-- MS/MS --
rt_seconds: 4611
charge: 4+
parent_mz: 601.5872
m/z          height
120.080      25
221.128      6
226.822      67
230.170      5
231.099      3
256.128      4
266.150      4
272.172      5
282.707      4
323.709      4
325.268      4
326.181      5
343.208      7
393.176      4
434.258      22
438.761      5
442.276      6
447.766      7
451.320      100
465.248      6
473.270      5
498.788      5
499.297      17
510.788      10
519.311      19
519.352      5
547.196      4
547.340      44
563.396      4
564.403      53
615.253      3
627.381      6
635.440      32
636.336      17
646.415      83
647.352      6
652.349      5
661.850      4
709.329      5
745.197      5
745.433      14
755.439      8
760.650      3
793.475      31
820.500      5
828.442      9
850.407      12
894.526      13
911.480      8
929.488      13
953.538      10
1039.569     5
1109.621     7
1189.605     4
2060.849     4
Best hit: [TMTpro]-EIVFTSGATESDNLAIK[TMTpro] (prob. 99%)
Formula: C94[13C]14H177N21[15N]4O35 | Calculated monoisotopic mass: 2402.3190 Da | Matched intensity: 55% | Precursor neutral mass: 2402.320 Da
Peak assignments:
mz,ion
120.080,imm(F)
231.099,int. TE
282.707,y2(2+)
393.176,int. FTSG
434.258,b1
451.320,y1
519.352,a2
547.340,b2
564.403,y2
635.440,y3
646.415,b3
793.475,b4
894.526,b5
1109.621,b8

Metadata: Proteolytic enzyme: trypsin. Measured on Orbitrap Fusion Lumos.